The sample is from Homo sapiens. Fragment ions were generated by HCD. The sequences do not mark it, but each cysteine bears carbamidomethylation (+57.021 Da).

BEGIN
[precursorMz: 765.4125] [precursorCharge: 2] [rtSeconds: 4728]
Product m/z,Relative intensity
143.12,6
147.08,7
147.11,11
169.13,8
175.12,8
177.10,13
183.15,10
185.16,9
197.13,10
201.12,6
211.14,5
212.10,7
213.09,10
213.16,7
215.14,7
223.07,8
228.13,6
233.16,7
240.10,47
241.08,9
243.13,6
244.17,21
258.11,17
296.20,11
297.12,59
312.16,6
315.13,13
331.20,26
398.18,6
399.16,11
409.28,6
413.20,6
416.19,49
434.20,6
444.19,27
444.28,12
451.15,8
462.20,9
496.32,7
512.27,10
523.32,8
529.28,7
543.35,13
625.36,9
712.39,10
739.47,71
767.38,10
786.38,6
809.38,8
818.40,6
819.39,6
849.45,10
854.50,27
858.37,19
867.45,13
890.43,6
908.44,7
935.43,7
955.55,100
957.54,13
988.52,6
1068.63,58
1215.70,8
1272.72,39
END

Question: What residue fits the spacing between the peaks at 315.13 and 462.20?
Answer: They sit 147.07 apart, and that matches phenylalanine (F) (residue mass 147.07).

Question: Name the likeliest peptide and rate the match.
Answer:
1. EQGFITDPVVLSPK [almost certain]

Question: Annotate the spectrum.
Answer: 955.55: y9 | 739.47: y7 | 297.12: b3-H2O | 1068.63: y10 | 240.10: b2-H2O | 1272.72: y12 | 444.19: b4-H2O | 854.50: y8 | 331.20: y3 | 244.17: y2 | 258.11: b2 | 315.13: b3 | 543.35: y5 | 444.28: y4 | 147.11: y1 | 296.20: PVV internal | 213.09: DP internal | 197.13: PV internal | 241.08: b2-NH3 | 185.16: VL-CO internal | 462.20: b4 | 1215.70: y11 | 169.13: PV-CO internal | 213.16: VL internal | 215.14: IT internal | 434.20: a4 | 409.28: PVVL internal | 201.12: LS internal | 312.16: DPV internal | 413.20: TDPV internal

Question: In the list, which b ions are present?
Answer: b2, b3 and b4.

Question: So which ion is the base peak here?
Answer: m/z 955.55 corresponds to y9, i.e. the last 9 residues (TDPVVLSPK), charge 1+.

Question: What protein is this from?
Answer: Inosine-5'-monophosphate dehydrogenase 2 (IMPDH2, P12268), residues 111 to 124.

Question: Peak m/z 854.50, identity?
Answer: The identity of the m/z 854.50 peak is y8: the last 8 residues (DPVVLSPK), charge 1+.